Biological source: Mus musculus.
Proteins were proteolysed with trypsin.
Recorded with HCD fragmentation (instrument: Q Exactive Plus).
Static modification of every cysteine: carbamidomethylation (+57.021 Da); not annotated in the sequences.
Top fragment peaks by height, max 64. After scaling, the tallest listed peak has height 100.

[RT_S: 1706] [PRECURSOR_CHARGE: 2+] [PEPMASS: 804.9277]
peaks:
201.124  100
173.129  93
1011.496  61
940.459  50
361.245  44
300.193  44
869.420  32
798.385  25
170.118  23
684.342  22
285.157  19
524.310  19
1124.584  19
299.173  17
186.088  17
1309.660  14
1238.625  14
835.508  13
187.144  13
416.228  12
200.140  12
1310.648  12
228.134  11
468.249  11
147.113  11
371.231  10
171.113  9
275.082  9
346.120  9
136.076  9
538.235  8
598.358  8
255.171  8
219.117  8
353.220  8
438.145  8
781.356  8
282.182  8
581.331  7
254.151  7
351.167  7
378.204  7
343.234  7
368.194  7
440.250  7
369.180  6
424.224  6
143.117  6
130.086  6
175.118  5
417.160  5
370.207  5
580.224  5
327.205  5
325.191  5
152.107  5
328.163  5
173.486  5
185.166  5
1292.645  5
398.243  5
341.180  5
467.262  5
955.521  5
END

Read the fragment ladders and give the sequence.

The precursor ion (m/z 804.9277, charge 2+) has a neutral mass of 1607.841 Da.

y ions read from the C-terminal end; the starting point is water plus a proton (19.018):
y1 147.113: +128.095 = K
y ion 361.245: +214.132 = a gap that may be L/I + T (this step gives no order)
y ion 524.310: +163.065 = Y
y ion 684.342: +160.032 = C(+57.02)
y ion 798.385: +114.043 = N
y ion 869.420: +71.035 = A
y ion 940.459: +71.039 = A
y ion 1011.496: +71.037 = A
y ion 1124.584: +113.088 = L/I
y ion 1238.625: +114.041 = N
y ion 1309.660: +71.035 = A
From: last y ion; to: whole peptide (MH+); difference: 299.19 = a gap of unknown composition

The b series goes from the N-terminus, and its starting value is a proton (1.007):
b2 201.124: +200.117 = a gap that may be L/I + S, or T + V (this step gives no order)
b3 300.193: +99.069 = V
b4 371.231: +71.038 = A
b6 598.358: +227.127 = a gap that may be A + R, or L/I + N, or Q + V (this step gives no order)

Together the steps give [200.117]VANLAAANCY[214.132]K, with each open stretch written as its mass. Read L as L or I.

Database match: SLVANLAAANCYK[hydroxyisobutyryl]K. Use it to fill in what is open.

SL weighs 200.116, for the gap of 200.117.
K[hydroxyisobutyryl] weighs 214.132, for the gap of 214.132.
Total: 1607.834 Da calculated, 1607.841 Da from the precursor.

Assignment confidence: 90%
Peaks accounted for: 130.086 [y1-NH3], 136.076 [immonium Y], 143.117 [VA-CO internal], 147.113 [y1], 171.113 [VA internal], 173.129 [a2], 186.088 [AN internal], 200.140 [NL-CO internal], 201.124 [b2], 228.134 [NL internal], 275.082 [NC internal], 282.182 [b3-H2O], 285.157 [VAN internal], 299.173 [ANL internal], 300.193 [b3], 327.205 [LAAA internal], 328.163 [AAAN internal], 343.234 [y2-H2O], 346.120 [ANC internal], 353.220 [b4-H2O], 361.245 [y2], 370.207 [ANLA internal], 371.231 [b4], 378.204 [YK[hydroxyisobutyryl] internal], 398.243 [LVAN internal], 417.160 [AANC internal], 438.145 [NCY internal], 467.262 [b5-H2O], 468.249 [b5-NH3], 524.310 [y3], 538.235 [CYK[hydroxyisobutyryl] internal], 581.331 [b6-NH3], 598.358 [b6], 684.342 [y4], 781.356 [y5-NH3], 798.385 [y5], 869.420 [y6], 940.459 [y7], 1011.496 [y8], 1124.584 [y9], 1238.625 [y10], 1292.645 [y11-NH3], 1309.660 [y11]